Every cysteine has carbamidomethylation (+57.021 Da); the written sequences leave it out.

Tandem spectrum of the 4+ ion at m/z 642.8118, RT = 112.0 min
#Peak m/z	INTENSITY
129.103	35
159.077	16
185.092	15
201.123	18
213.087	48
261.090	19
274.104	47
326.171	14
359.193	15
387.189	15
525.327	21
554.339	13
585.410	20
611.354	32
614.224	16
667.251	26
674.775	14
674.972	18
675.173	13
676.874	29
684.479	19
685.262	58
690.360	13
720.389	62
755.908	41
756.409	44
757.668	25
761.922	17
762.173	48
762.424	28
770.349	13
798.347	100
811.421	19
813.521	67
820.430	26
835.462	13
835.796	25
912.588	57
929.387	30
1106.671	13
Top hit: DEMHTALMEASMDGHVEVARLLL - 99%
Error: -0.0 ppm | Matched intensity: 63% | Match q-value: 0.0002 | Order taken from the database: D1-T5, A19-L23
Marked peaks:
int AS: 159.077
int EM: 261.090
y9 2+: 525.327
y5: 585.410
y11 2+: 611.354
b5: 614.224
b6-H2O: 667.251
y12 2+: 676.874
y6: 684.479
b6: 685.262
y13 2+: 720.389
y14 2+: 755.908
y14 2+ isotope: 756.409
a7: 770.349
b7: 798.347
y15-H2O 2+: 811.421
y7: 813.521
y15 2+: 820.430
y8: 912.588
b8: 929.387
y10: 1106.671

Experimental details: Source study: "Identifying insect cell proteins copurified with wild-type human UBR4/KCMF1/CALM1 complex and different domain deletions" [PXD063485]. The origin of the sample is Trichoplusia ni. The sample: strain: High Five cells; material: purified recombinant human UBR4/KCMF1/CALM1 complex with copurified insect proteins; extract: HisTrap affinity and size-exclusion purification. Enzymatic digestion was performed using Asp-N. The spectra come from Orbitrap Exploris 480, and fragmentation was by HCD.